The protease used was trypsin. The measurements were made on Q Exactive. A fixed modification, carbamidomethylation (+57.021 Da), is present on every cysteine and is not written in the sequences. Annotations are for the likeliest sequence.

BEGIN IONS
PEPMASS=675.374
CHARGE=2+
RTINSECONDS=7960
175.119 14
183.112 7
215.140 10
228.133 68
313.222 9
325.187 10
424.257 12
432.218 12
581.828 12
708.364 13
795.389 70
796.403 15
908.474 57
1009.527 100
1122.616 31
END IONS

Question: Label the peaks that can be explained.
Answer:
ion	m/z
y1	175.119
y4	432.218
y6	708.364
y7	795.389
y8	908.474
y9	1009.527
y10	1122.616
b3	228.133
b5-H2O	424.257
int IT	215.140

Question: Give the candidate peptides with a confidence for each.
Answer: AGVITLSYLGAER
ID confidence: confident, 99%